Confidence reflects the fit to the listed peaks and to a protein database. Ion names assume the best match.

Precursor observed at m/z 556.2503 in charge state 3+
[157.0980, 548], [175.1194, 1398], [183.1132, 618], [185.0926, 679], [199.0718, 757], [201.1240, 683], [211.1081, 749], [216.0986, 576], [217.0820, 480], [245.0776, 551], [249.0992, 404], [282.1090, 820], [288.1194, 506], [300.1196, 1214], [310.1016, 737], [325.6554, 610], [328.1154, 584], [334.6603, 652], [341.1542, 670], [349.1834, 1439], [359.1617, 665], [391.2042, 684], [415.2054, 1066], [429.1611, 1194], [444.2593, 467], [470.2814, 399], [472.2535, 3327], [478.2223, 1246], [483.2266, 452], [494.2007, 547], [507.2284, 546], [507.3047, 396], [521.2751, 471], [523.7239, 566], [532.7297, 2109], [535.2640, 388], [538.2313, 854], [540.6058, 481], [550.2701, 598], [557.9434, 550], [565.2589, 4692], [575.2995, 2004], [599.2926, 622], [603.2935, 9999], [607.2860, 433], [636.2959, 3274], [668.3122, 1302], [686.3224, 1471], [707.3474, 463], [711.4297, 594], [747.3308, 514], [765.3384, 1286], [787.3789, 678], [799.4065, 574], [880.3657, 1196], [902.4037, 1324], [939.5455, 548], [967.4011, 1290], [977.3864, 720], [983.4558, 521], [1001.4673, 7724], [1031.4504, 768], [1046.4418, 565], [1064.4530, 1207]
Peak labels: 175.1194 y1+, 349.1834 y3+, 478.2223 y4+, 565.2589 y5+, 636.2959 y6+, 765.3384 y7+, 880.3657 y8+, 967.4011 y9+, 1064.4530 y10+, 532.7297 y10++, 472.2535 b4+, 603.2935 b5+, 787.3789 b7+, 902.4037 b8+, 1031.4504 b9+, 747.3308 y7-H2O+, 1046.4418 y10-H2O+, 523.7239 y10-H2O++, 341.1542 b3-H2O+, 444.2593 a4+, 575.2995 a5+, 157.0980 internal PS-CO, 183.1132 internal SL-H2O, 185.0926 internal PS, 199.0718 internal SE-H2O, 201.1240 internal SL, 217.0820 internal SE, 245.0776 internal DE, 282.1090 internal PSD-H2O, 288.1194 internal EAS, 300.1196 internal PSD, 429.1611 internal PSDE
Top hit: RDSLMPSDEASESSR [0.99]
Theoretical neutral mass: 1665.7264 Da
Organism: Homo sapiens
Measured neutral mass: 1665.729 Da
Order not fixed by the main ion series: R1-L4

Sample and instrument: The analysed material came from Homo sapiens. Dissociation method: HCD.